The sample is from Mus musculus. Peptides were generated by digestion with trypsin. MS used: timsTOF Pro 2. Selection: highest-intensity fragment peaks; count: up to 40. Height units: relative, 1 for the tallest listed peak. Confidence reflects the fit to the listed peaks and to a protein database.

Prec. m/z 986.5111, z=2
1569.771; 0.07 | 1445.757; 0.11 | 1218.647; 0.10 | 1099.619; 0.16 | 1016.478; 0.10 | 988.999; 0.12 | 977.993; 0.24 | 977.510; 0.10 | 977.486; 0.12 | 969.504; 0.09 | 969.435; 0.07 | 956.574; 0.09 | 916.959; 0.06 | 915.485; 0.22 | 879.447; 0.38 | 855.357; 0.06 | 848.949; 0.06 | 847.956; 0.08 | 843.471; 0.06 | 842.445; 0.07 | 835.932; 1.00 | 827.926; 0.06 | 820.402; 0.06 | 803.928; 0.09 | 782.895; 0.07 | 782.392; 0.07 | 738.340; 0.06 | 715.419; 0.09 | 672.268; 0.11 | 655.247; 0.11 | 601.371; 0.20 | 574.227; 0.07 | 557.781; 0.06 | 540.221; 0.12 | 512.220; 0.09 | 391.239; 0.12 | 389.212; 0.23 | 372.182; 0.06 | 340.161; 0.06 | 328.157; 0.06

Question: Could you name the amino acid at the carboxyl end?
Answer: K, lysine.

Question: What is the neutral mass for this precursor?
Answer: That works out to 1971.008 Da: (m/z − 1.00728) × 2.

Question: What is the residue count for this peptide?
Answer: It has 17 residues.

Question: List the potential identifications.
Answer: TISPQNM[Oxidation]DILQNPLMIK [firm]

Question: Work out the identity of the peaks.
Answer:
* 340.161 = int(PQN)
* 391.239 = y_3
* 601.371 = y_5
* 715.419 = y_6
* 835.932 = y_14^2
* 843.471 = y_7
* 879.447 = y_15^2
* 956.574 = y_8
* 977.510 = p-18^2
* 977.993 = p-17^2
* 1016.478 = b_9
* 1445.757 = y_12

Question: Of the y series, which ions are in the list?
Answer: y3, y5, y6, y7, y8, y12, y14 and y15.

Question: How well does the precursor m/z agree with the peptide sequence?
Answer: Error -4.7 ppm vs. calculated m/z 986.5157.